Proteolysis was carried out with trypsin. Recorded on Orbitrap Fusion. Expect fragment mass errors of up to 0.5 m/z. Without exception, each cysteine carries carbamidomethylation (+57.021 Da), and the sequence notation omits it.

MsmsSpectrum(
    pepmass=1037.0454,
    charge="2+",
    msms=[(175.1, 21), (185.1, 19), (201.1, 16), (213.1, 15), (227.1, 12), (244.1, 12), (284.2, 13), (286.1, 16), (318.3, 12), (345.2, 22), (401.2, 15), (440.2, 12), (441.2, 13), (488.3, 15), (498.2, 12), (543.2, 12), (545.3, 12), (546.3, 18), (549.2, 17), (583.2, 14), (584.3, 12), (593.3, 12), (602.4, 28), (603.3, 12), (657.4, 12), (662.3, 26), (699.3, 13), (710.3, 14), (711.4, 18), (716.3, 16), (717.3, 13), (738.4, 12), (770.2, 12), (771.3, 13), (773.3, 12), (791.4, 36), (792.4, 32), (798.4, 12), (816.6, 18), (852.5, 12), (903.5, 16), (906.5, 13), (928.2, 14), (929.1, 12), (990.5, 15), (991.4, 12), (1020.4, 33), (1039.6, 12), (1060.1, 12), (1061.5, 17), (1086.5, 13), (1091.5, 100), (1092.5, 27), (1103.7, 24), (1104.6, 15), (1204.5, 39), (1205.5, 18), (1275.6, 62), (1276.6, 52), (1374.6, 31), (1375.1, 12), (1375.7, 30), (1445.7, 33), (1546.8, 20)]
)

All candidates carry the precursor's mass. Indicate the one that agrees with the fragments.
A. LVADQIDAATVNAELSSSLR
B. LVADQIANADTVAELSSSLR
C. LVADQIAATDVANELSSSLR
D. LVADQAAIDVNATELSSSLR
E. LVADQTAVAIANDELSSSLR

E (LVADQTAVAIANDELSSSLR).

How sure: confident, 99%
Assignments:
ion	m/z
y1	175.1
a2	185.1
b2	213.1
b3	284.2
y10^2	546.3
y5	549.2
y6	662.3
b7	699.3
y7	791.4
b8	798.4
b9-17	852.5
y8	906.5
y9	1020.4
y10	1091.5
y10 isotope	1092.5
y11	1204.5
y11 isotope	1205.5
y12	1275.6
y12 isotope	1276.6
y13	1374.6
y14	1445.7
y15	1546.8